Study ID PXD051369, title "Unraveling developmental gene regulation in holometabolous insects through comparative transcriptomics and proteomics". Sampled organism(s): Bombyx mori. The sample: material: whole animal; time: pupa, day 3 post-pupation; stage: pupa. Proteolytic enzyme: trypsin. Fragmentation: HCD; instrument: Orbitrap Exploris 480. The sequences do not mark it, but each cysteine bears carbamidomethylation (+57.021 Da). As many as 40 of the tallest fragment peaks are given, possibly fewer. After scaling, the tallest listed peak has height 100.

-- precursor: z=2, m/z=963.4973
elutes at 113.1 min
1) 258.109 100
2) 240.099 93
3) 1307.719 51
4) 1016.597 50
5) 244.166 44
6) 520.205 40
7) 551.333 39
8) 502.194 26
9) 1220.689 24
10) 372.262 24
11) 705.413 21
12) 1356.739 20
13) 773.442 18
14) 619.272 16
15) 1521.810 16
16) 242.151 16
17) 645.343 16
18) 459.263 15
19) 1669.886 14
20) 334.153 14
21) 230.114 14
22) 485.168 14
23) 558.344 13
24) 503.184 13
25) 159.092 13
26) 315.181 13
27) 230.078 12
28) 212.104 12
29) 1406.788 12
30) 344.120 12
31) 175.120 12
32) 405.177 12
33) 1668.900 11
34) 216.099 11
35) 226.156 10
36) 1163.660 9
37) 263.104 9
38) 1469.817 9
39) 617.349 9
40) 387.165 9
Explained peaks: 244.166 -> y(2) +PK, 372.262 -> y(3) +K, 558.344 -> y(4) +W, 705.413 -> y(5) +F, 1016.597 -> y(8) +PTI, 1163.660 -> y(9) +F, 1220.689 -> y(10) +G, 1307.719 -> y(11) +S, 1406.788 -> y(12) +V, 1521.810 -> y(13) +D, 1668.900 -> y(14) +F, 258.109 -> b(2) +[Acetyl]-SQ, 405.177 -> b(3) +F, 520.205 -> b(4) +D, 619.272 -> b(5) +V, 226.156 -> y(2)-H2O, 240.099 -> b(2)-H2O, 387.165 -> b(3)-H2O, 502.194 -> b(4)-H2O, 503.184 -> b(4)-NH3, 230.114 -> a(2), 263.104 -> int. FD, 315.181 -> int. WK, 459.263 -> int. FPTI, 645.343 -> int. PTIFW, 773.442 -> int. PTIFWK, 159.092 -> imm. W
Putative peptide: [Acetyl]-SQFDVSGFPTIFWKPK - 0.85
Theoretical neutral mass: 1924.9723 Da
Precursor error: +4.0 ppm
Intensity explained: 78%
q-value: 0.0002
Protein match: Protein disulfide-isomerase (erp57, Q587N3)
Organism: Bombyx mori